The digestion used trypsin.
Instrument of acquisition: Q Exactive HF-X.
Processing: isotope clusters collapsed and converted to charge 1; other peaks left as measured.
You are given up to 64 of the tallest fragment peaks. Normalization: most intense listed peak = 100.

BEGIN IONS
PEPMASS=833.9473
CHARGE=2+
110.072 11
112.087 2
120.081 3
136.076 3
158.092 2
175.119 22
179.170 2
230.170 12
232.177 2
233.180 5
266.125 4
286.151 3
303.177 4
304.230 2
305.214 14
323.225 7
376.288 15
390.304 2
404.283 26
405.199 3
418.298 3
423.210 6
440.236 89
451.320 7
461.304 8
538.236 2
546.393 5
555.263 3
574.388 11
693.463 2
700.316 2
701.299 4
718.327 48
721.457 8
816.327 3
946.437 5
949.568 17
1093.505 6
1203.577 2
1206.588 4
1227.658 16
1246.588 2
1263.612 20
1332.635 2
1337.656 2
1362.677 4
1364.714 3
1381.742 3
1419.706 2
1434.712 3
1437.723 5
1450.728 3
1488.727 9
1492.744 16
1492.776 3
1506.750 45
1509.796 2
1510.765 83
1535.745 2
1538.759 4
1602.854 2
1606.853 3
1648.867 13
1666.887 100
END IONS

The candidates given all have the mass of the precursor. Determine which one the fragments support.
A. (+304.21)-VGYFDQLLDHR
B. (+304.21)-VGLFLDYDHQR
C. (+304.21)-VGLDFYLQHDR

Final answer: B, (+304.21)-VGLFLDYDHQR.

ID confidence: almost certain
Fragment matches:
  110.072 imm H
  112.087 imm R-NH3
  120.081 imm F
  136.076 imm Y
  158.092 y1-NH3
  175.119 y1
  266.125 int(HQ)
  286.151 y2-NH3
  303.177 y2
  305.214 intact tag
  376.288 a1
  404.283 b1
  423.210 y3-NH3
  440.236 y3
  461.304 b2
  538.236 y4-NH3
  546.393 a3
  555.263 y4
  574.388 b3
  693.463 a4
  700.316 y5-H2O
  701.299 y5-NH3
  718.327 y5
  721.457 b4
  816.327 y6-NH3
  946.437 y7
  949.568 b6
  1093.505 y8
  1206.588 y9
  1227.658 b8
  1246.588 y10-NH3
  1263.612 y10
  1364.714 b9
  1492.776 b10
  1666.887 precursor